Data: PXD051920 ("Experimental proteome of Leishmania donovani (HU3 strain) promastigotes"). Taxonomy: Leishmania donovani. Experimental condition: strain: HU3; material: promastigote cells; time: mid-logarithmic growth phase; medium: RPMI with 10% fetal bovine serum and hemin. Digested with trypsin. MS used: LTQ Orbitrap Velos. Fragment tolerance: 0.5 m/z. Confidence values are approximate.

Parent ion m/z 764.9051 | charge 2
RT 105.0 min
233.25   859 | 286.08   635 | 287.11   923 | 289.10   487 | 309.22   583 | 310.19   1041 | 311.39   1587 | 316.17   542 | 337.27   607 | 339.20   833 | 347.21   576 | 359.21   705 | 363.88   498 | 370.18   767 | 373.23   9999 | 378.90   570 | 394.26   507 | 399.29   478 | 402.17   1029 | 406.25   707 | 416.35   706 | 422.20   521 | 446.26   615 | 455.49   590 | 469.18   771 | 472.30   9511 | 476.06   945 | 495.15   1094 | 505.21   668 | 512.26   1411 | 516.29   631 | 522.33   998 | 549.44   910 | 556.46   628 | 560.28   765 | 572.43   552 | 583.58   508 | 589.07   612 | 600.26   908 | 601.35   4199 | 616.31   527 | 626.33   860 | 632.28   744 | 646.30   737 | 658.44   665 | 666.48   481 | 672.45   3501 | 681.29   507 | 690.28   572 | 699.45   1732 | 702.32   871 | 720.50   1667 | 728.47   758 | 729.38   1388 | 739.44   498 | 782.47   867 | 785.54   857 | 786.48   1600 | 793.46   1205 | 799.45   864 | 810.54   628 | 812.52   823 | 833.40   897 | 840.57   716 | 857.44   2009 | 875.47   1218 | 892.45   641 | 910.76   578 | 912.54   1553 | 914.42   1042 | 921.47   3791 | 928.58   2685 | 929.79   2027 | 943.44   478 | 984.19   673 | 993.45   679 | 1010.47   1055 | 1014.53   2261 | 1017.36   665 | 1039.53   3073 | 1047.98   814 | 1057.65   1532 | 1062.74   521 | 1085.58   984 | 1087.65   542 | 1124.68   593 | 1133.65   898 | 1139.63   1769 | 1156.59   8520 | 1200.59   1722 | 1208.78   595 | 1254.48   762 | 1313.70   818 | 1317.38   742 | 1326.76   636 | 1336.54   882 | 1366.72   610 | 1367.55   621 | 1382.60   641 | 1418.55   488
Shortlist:
1) SQLDATQLAQ(deam)VPTR [0.98]
Modifications: deamidation on Q10; Calculated mass: 1527.7893 Da; Mass error: +4.2 ppm; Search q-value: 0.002; Measured neutral mass: 1527.796 Da; Residues whose order the peaks leave open: S1-Q2, P12-R14
Fragment annotation: 373.23 y3, 472.30 y4, 601.35 y5, 672.45 y6, 785.54 y7, 1014.53 y9, 1085.58 y10, 1200.59 y11, 1313.70 y12, 616.31 b6, 857.44 b8, 928.58 b9, 1057.65 b10, 1156.59 b11, 1039.53 b10-H2O, 1139.63 b11-NH3